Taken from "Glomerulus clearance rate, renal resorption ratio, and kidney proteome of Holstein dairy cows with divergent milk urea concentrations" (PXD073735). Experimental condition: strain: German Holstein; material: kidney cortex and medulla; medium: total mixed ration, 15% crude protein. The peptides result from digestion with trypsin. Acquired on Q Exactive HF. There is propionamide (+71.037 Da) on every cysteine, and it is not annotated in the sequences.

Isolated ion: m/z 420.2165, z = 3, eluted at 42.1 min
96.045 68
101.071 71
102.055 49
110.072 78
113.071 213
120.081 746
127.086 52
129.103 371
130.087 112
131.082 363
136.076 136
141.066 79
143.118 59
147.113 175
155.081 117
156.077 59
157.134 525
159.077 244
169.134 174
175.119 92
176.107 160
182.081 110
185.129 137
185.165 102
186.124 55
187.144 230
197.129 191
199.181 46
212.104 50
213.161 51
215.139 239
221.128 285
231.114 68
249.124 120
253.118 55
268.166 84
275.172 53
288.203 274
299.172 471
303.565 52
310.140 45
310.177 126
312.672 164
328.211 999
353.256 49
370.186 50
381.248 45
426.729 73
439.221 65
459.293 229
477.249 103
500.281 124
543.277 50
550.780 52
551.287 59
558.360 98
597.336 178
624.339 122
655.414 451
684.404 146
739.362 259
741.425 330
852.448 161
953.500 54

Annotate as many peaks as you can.
147.113 [y1 +K], 310.177 [y2 +Y], 439.221 [y3 +E], 624.339 [y5 +GK], 312.672 [y5(2+)], 739.362 [y6 +D], 370.186 [y6(2+)], 852.448 [y7 +L], 426.729 [y7(2+)], 953.500 [y8 +T], 477.249 [y8(2+)], 550.780 [y9(2+) +F], 159.077 [b2 +GT], 129.103 [y1-H2O], 130.087 [y1-NH3], 141.066 [b2-H2O], 131.082 [a2], 102.055 [imm(E)], 120.081 [imm(F)], 136.076 [imm(Y)]

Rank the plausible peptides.
GTFTLDGKEYK
Assignment confidence: high, 99%

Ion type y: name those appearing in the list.
y1, y2, y3, y5, y6, y7, y8 and y9.